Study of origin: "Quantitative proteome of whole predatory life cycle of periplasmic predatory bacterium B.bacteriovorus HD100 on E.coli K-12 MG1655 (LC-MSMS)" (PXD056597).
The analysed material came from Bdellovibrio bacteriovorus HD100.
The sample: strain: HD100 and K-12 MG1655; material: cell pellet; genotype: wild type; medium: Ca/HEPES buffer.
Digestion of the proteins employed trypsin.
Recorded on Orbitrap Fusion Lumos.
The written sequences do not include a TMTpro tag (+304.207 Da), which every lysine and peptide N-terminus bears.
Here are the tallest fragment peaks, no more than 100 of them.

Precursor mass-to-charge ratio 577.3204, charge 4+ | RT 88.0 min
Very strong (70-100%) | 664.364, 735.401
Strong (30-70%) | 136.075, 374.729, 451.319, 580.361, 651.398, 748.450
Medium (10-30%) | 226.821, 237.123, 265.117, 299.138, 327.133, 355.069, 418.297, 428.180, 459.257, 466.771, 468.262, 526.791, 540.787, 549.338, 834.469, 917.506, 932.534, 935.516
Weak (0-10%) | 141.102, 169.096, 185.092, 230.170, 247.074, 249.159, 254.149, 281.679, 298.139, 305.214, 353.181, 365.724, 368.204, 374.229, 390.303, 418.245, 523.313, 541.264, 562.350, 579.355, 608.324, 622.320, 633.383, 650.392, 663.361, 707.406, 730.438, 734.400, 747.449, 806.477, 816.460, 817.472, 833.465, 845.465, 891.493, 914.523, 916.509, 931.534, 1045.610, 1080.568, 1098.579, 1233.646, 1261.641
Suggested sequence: LMDAVTYYLPSPAEK, 0.99
Mods: only the fixed ones
Elemental formula: C94[13C]14H170N18[15N]4O30S
Mass error: -0.0 ppm
Intensity explained: 85%
Bonds covered: 14 of 14
Source protein: Elongation factor G 2 (fusA2, Q6MP77)
Order taken from the database: none
Fragment annotation:
735.40	b4
664.36	b3
374.73	y4++
580.36	y2
451.32	y1
748.45	y4
136.08	imm. Y
651.40	y3
932.53	y6
265.12	internal-TY
917.51	b6-H2O
418.30	b1
834.47	b5
428.18	internal-TYY
237.12	internal-TY-CO
549.34	b2
466.77	y6++
299.14	internal-YY-CO
935.52	b6
327.13	internal-YY
169.10	internal-PA
305.21	tag ion
707.41	a4
562.35	y2-H2O
185.09	internal-PS
418.25	y5++
141.10	internal-PA-CO
365.72	y4-H2O++
281.68	y2-H2O++
298.14	internal-PAE
523.31	y7++
390.30	a1
353.18	internal-PSPA
1098.58	b7
806.48	a5
1080.57	b7-H2O
247.07	internal-MD
914.52	y6-H2O
541.26	internal-TYYL
1261.64	b8
817.47	y5-H2O
730.44	y4-H2O
1045.61	y7
633.38	y3-H2O
816.46	b5-H2O
1233.65	a8